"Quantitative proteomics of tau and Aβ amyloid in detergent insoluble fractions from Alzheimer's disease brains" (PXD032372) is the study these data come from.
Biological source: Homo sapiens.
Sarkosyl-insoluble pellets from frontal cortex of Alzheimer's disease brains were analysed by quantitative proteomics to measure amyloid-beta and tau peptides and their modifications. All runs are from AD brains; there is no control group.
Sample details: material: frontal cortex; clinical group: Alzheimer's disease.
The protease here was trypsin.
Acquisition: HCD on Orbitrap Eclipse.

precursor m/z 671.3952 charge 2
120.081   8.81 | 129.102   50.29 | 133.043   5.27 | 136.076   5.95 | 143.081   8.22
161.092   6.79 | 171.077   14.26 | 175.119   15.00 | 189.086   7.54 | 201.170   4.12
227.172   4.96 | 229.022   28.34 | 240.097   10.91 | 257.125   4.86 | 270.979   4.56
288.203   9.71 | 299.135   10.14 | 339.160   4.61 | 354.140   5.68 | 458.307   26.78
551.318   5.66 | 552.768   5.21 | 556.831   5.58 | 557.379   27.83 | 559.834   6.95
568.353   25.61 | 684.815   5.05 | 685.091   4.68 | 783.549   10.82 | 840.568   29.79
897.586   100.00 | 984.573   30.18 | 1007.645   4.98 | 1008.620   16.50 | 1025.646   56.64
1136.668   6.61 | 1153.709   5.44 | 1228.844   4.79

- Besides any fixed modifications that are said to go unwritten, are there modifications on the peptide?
  No modification to report.

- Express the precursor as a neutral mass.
  That works out to 1340.776 Da: (m/z − 1.00728) × 2.

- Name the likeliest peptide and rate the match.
  * STQQGGLIVGIIR - 0.99

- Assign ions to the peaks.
  175.119,y1
288.203,y2
458.307,y4
557.379,y5
783.549,y7
840.568,y8
897.586,y9
1025.646,y10
1153.709,y11
189.086,b2
1008.620,y10-NH3
1136.668,y11-NH3
171.077,b2-H2O
299.135,b3-H2O
161.092,a2
257.125,internal QQ

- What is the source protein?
  Rabphilin-3A (RPH3A, Q9Y2J0), residues 561 to 573.